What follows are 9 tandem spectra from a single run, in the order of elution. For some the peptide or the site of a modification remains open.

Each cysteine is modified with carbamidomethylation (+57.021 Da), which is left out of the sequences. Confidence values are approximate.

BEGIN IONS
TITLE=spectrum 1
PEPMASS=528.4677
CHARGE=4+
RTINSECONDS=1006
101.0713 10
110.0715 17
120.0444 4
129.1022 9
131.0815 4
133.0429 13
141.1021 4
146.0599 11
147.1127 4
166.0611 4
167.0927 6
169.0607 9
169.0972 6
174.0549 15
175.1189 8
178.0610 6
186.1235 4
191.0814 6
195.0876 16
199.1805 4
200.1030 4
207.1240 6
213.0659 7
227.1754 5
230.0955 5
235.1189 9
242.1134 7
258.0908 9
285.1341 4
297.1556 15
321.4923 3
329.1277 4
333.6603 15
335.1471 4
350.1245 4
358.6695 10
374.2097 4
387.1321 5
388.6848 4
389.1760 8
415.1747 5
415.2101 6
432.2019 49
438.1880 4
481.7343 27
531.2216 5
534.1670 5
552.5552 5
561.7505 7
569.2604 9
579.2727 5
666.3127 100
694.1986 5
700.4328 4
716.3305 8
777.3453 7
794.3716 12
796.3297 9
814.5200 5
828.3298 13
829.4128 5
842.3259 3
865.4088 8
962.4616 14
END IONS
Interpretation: AW[+3.9949]GHPCEM[+15.9949]CPAQPHPCR (prob. 85%)
Elemental formula: C86H127N29O26S4
Monoisotopic mass: 2109.8390 Da
Matched intensity: 74%
Stretches of unproven order: A1-H4, P5-E7
What each peak is: 175.12 (y1) | 335.15 (y2) | 432.20 (y3) | 569.26 (y4) | 285.13 (y4(2+)) | 666.31 (y5) | 333.66 (y5(2+)) | 794.37 (y6) | 865.41 (y7) | 962.46 (y8) | 481.73 (y8(2+)) | 321.49 (y8(3+)) | 561.75 (y9(2+)) | 828.33 (y13(2+)) | 552.56 (y13(3+)) | 842.33 (b7) | 415.17 (y3-NH3) | 777.35 (y6-NH3) | 389.18 (y6-NH3(2+)) | 796.33 (y13-CH4SO(2+)) | 438.19 (b4-H2O) | 141.10 (PA-CO internal) | 167.09 (GH-CO internal) | 169.10 (PA internal) | 195.09 (GH internal) | 200.10 (AQ internal) | 207.12 (HP-CO internal) | 230.10 (PC-CO internal) | 235.12 (HP internal) | 258.09 (PC internal) | 297.16 (PAQ internal) | 329.13 (CPA internal) | 387.13 (PCE internal) | 534.17 (PCEM[+15.9949] internal) | 694.20 (PCEM[+15.9949]C internal) | 101.07 (immonium Q) | 110.07 (immonium H) | 133.04 (immonium C(cam))

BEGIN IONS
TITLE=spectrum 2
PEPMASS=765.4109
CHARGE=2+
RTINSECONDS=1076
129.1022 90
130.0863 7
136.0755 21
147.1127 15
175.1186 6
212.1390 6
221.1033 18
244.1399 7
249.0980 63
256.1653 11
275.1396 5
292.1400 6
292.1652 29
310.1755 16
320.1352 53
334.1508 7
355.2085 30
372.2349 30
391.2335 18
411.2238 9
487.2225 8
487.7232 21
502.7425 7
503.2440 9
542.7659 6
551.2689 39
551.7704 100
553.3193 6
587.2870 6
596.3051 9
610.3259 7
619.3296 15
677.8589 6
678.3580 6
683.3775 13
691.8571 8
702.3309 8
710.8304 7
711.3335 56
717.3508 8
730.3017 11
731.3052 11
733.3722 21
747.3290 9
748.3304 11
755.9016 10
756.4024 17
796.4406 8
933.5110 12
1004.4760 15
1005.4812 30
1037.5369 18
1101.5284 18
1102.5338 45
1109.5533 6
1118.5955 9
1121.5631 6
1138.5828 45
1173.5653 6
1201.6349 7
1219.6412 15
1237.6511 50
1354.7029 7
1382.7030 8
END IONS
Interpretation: YKVTGLRDGQTYK picked at isotope +1 (prob. 99%)
Elemental formula: C68H109N19O21
Monoisotopic mass: 1527.8045 Da
Matched intensity: 44%
Stretches of unproven order: G5-R7, G9-Q10
What each peak is: 147.11 (y1) | 310.18 (y2) | 411.22 (y3) | 596.31 (y5) | 711.33 (y6) | 1037.54 (y9) | 1138.58 (y10) | 1237.65 (y11) | 619.33 (y11(2+)) | 683.38 (y12(2+)) | 292.17 (b2) | 391.23 (b3) | 933.51 (b8) | 1118.60 (b10) | 1219.64 (b11) | 610.33 (b11(2+)) | 1382.70 (b12) | 691.86 (b12(2+)) | 129.10 (y1-H2O) | 130.09 (y1-NH3) | 1121.56 (y10-NH3) | 275.14 (b2-NH3) | 1201.63 (b11-H2O) | 1354.70 (a12) | 755.90 (precursor-H2O(2+)) | 756.40 (precursor-NH3(2+)) | 136.08 (immonium Y)

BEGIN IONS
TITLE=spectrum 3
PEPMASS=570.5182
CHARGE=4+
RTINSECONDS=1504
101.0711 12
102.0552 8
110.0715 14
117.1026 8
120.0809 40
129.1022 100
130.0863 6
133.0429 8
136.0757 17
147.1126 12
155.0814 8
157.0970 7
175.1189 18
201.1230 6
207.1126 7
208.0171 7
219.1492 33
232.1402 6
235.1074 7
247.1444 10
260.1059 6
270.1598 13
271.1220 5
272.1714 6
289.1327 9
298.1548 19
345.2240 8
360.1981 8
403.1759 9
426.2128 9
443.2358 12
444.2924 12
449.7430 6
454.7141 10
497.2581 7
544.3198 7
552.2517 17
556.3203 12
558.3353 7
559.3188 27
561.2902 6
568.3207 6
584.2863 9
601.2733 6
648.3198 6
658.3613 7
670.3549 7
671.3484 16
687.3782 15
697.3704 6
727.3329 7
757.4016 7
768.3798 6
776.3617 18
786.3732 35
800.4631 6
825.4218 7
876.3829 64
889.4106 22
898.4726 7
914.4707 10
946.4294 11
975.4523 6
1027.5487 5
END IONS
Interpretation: VCKNPESNYCLKN[+0.9840]DLGNPR (prob. 99%)
Elemental formula: C94H151N29O33S2
Monoisotopic mass: 2278.0471 Da
Matched intensity: 27%
Stretches of unproven order: P5-E6, S7-C10, G16-N17
What each peak is: 175.12 (y1) | 272.17 (y2) | 443.24 (y4) | 556.32 (y5) | 671.35 (y6) | 786.37 (y7) | 914.47 (y8) | 1027.55 (y9) | 776.36 (y13(2+)) | 889.41 (y15(2+)) | 946.43 (y16(2+)) | 727.33 (y18(3+)) | 260.11 (b2) | 426.21 (y4-NH3) | 403.18 (CKN internal) | 102.06 (immonium E) | 133.04 (immonium C(cam)) | 136.08 (immonium Y)

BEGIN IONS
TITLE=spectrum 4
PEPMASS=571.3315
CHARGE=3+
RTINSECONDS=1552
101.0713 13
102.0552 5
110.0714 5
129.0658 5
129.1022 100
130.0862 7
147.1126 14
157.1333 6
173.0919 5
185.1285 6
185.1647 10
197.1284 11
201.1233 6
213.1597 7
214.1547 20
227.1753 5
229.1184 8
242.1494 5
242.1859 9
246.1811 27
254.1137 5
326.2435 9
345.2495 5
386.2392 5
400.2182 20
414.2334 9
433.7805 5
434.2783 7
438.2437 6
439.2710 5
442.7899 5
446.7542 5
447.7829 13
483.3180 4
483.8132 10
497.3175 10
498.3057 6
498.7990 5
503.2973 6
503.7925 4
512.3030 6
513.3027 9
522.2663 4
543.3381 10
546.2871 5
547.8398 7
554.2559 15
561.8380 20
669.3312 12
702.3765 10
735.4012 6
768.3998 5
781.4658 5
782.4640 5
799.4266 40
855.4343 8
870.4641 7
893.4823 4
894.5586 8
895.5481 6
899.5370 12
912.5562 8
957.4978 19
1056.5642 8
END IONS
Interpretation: LKGDIKVSAPGVQGDVK picked at isotope +1 (prob. 99%)
Elemental formula: C75H131N21O24
Monoisotopic mass: 1709.9676 Da
Matched intensity: 49%
Stretches of unproven order: L1-K2, G3-D4, I5-K6, G11-V12, Q13-D15
What each peak is: 147.11 (y1) | 246.18 (y2) | 546.29 (y5) | 702.38 (y7) | 799.43 (y8) | 400.22 (y8(2+)) | 870.46 (y9) | 957.50 (y10) | 1056.56 (y11) | 735.40 (y15(2+)) | 242.19 (b2) | 414.23 (b4) | 912.56 (b9) | 129.10 (y1-H2O) | 130.09 (y1-NH3) | 386.24 (a4) | 554.26 (PGVQGD internal) | 101.07 (immonium Q)

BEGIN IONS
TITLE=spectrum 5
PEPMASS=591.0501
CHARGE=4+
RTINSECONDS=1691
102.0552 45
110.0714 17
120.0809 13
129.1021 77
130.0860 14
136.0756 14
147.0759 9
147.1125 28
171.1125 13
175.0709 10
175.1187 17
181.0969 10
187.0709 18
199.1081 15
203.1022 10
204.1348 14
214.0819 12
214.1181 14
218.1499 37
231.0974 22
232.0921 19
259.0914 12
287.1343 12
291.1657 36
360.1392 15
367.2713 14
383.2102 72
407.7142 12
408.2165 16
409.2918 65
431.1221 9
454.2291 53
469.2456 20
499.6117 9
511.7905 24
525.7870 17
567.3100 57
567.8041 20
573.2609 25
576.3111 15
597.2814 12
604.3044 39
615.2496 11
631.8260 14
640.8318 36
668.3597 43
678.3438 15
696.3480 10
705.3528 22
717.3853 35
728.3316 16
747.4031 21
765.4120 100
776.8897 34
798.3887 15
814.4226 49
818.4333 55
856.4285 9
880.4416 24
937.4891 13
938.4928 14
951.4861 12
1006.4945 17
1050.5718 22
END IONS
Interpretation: VNKTHSVNGITEEADPTIYSGK picked at isotope +1 (prob. 99%)
Elemental formula: C101H162N28O37
Monoisotopic mass: 2359.1656 Da
Matched intensity: 60%
Stretches of unproven order: V1-N2, K3-G9
What each peak is: 147.11 (y1) | 204.13 (y2) | 291.17 (y3) | 454.23 (y4) | 567.31 (y5) | 668.36 (y6) | 765.41 (y7) | 383.21 (y7(2+)) | 880.44 (y8) | 214.12 (b2) | 937.49 (b9) | 469.25 (b9(2+)) | 1050.57 (b10) | 525.79 (b10(2+)) | 576.31 (b11(2+)) | 640.83 (b12(2+)) | 705.35 (b13(2+)) | 798.39 (b15(2+)) | 129.10 (y1-H2O) | 130.09 (y1-NH3) | 747.40 (y7-H2O) | 631.83 (b12-H2O(2+)) | 696.35 (b13-H2O(2+)) | 171.11 (GI internal) | 181.10 (PT-H2O internal) | 187.07 (AD internal) | 199.11 (PT internal) | 203.10 (TE-CO internal) | 231.10 (TE internal) | 259.09 (EE internal) | 360.14 (TEE internal) | 102.06 (immonium E) | 110.07 (immonium H) | 136.08 (immonium Y) | 938.49 (b9 M+1)

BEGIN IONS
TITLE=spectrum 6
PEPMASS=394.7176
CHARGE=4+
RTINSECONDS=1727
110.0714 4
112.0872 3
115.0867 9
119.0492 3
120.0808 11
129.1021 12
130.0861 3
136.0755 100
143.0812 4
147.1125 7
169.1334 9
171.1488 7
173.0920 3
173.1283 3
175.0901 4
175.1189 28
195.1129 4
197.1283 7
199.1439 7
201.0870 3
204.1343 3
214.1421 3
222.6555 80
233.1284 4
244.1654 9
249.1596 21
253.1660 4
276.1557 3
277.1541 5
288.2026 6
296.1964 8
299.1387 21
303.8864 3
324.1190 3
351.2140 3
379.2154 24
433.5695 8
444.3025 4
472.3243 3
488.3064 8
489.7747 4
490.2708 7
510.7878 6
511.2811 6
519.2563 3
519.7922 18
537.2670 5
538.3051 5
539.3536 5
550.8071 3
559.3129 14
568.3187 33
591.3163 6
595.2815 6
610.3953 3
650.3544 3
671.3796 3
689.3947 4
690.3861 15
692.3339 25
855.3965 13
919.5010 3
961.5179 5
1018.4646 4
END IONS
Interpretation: LYYPPRPEDLRR picked at isotope +1 (prob. 75%)
What each peak is: 175.12 (y1) | 444.30 (y3) | 222.66 (y3(2+)) | 519.79 (y8(2+)) | 568.32 (y9(2+)) | 379.22 (y9(3+)) | 433.57 (y10(3+)) | 277.15 (b2) | 537.27 (b4) | 214.14 (y3-NH3(2+)) | 510.79 (y8-H2O(2+)) | 511.28 (y8-NH3(2+)) | 559.31 (y9-H2O(2+)) | 519.26 (b4-H2O) | 249.16 (a2) | 195.11 (PP internal) | 351.21 (PPR internal) | 595.28 (PRPED internal) | 692.33 (PPRPED internal) | 112.09 (immonium R-NH3) | 136.08 (immonium Y)

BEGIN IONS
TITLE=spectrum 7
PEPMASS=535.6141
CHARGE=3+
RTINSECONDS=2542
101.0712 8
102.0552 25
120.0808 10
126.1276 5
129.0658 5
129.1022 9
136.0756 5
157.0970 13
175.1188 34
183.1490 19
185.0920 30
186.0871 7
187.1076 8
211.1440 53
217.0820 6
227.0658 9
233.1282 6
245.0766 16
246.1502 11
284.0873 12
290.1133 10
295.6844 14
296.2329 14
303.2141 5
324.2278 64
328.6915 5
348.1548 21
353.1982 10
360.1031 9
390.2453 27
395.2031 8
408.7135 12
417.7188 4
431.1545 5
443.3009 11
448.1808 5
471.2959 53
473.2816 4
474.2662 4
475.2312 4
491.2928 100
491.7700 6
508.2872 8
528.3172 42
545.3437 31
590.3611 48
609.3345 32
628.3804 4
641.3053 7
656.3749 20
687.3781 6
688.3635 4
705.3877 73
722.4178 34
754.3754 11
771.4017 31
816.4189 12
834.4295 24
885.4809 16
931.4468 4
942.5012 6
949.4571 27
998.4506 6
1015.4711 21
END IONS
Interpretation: none found

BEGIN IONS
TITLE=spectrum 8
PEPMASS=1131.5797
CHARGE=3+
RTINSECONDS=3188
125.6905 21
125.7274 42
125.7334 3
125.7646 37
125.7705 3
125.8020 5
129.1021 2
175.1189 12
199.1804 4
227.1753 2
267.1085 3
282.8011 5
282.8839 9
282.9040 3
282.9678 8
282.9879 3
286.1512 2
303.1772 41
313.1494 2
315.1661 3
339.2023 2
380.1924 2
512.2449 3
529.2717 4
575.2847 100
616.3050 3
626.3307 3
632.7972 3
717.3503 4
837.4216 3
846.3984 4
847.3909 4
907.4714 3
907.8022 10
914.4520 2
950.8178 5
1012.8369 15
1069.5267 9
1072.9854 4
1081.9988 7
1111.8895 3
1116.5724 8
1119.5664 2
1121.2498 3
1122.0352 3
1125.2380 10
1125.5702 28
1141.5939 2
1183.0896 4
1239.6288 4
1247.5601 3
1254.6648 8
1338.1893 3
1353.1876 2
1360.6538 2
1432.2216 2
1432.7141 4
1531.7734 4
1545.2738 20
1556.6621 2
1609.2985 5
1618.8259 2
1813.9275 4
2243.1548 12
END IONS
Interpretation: LLEGEESRINLPIQTYSALN[+0.9840]FRETSPEQR picked at isotope +1 (prob. 90%)
Elemental formula: C147H235N41O51
Monoisotopic mass: 3390.7056 Da
Matched intensity: 59%
Stretches of unproven order: G4-R8, P12-L19, F21-R22, P26-E27
What each peak is: 175.12 (y1) | 303.18 (y2) | 529.27 (y4) | 616.31 (y5) | 717.35 (y6) | 846.40 (y7) | 575.28 (y9(2+)) | 632.80 (y10(2+)) | 1069.53 (y18(2+)) | 1183.09 (y20(2+)) | 1239.63 (y21(2+)) | 1012.84 (y26(3+)) | 227.18 (b2) | 914.45 (b8) | 1141.59 (b10) | 1254.66 (b11) | 2243.15 (b20) | 1338.19 (b23(2+)) | 1432.22 (b25(2+)) | 1545.27 (b27(2+)) | 1609.30 (b28(2+)) | 286.15 (y2-NH3) | 512.24 (y4-NH3) | 1247.56 (y10-NH3) | 1360.65 (y11-NH3) | 199.18 (a2) | 1125.24 (precursor-H2O(3+)) | 1125.57 (precursor-NH3(3+)) | 339.20 (PIQ internal) | 1432.71 (b25(2+) M+1)

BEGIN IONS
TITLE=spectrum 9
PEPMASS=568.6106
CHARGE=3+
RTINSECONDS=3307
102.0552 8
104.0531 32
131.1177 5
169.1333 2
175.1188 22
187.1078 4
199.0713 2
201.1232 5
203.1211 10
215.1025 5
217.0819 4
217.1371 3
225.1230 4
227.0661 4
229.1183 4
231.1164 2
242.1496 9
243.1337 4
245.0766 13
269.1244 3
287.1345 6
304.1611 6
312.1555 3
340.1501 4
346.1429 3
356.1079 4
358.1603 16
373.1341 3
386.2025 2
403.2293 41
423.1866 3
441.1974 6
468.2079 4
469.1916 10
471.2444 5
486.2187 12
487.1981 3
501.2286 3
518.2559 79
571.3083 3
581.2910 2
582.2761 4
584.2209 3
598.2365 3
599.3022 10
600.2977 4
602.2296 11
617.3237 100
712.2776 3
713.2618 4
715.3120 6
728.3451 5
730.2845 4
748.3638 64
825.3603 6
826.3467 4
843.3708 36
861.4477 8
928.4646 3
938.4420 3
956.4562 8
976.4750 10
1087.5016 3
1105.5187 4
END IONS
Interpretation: LQN[+0.9840]EIEDLMVDVER (prob. 55%); LQ[+0.9840]NEIEDLMVDVER (prob. 40%)
The site of the modification is ambiguous.
What each peak is (best match): 175.12 (y1) | 304.16 (y2) | 403.23 (y3) | 518.26 (y4) | 617.32 (y5) | 748.36 (y6) | 861.45 (y7) | 976.48 (y8) | 1105.52 (y9) | 242.15 (b2) | 486.22 (b4) | 599.30 (b5) | 728.35 (b6) | 843.37 (b7) | 956.46 (b8) | 1087.50 (b9) | 287.13 (y2-NH3) | 386.20 (y3-NH3) | 501.23 (y4-NH3) | 600.30 (y5-NH3) | 225.12 (b2-NH3) | 340.15 (b3-NH3) | 468.21 (b4-H2O) | 469.19 (b4-NH3) | 581.29 (b5-H2O) | 582.28 (b5-NH3) | 825.36 (b7-H2O) | 826.35 (b7-NH3) | 938.44 (b8-H2O) | 571.31 (a5) | 928.46 (a8) | 187.11 (VD-CO internal) | 201.12 (DL-CO internal) | 203.12 (MV-CO internal) | 215.10 (VD internal) | 217.08 (N[+0.9840]E-CO internal) | 227.07 (N[+0.9840]E-H2O internal) | 229.12 (DL internal) | 231.12 (MV internal) | 243.13 (EI internal) | 245.08 (N[+0.9840]E internal) | 346.14 (MVD internal) | 358.16 (N[+0.9840]EI internal) | 373.13 (QN[+0.9840]E internal) | 471.24 (IEDL internal) | 102.06 (immonium E) | 104.05 (immonium M)

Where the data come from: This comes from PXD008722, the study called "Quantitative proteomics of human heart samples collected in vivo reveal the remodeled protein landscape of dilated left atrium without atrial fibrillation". Sample source (organism): Homo sapiens. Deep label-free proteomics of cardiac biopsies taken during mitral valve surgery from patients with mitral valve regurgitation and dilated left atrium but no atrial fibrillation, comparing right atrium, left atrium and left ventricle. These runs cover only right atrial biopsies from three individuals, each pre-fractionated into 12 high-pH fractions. Sample conditions: material: right atrium biopsy; clinical group: mitral valve regurgitation; fraction: 1. The digest was prepared with trypsin. Instrument and fragmentation method: Q Exactive, HCD.